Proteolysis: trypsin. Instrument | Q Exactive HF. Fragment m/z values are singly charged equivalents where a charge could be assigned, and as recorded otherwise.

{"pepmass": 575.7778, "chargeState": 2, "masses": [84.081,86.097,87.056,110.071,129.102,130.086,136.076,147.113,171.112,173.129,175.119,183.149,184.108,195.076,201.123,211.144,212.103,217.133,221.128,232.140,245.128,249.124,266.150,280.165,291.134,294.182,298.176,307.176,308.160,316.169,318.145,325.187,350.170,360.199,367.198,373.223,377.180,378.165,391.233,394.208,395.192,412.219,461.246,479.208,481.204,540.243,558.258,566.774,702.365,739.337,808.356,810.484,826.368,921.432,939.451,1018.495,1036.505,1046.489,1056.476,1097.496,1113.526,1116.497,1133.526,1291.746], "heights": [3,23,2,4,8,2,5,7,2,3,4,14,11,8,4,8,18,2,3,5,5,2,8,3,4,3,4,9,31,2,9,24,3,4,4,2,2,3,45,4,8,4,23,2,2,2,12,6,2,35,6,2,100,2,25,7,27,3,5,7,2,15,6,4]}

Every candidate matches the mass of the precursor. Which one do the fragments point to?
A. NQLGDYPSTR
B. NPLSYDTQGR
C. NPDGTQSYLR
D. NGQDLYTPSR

B, that is, NPLSYDTQGR.

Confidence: 0.99
Ions assigned: 86.097 Imm-L/I, 87.056 a1+, 136.076 Imm-Y, 173.129 int(LS-CO), 175.119 y1+, 183.149 int(PL-CO), 184.108 a2+, 195.076 b2-NH3+, 201.123 int(LS), 211.144 int(PL), 212.103 b2+, 232.140 y2+, 280.165 int(PLS-H2O), 298.176 int(PLS), 307.176 b3-H2O+, 308.160 b3-NH3+, 325.187 b3+, 360.199 y3+, 394.208 b4-H2O+, 395.192 b4-NH3+, 412.219 b4+, 461.246 y4+, 558.258 b5-NH3+, 566.774 precursor-H2O++, 739.337 y6+, 808.356 y7-H2O+, 826.368 y7+, 939.451 y8+, 1018.495 y9-H2O+, 1036.505 y9+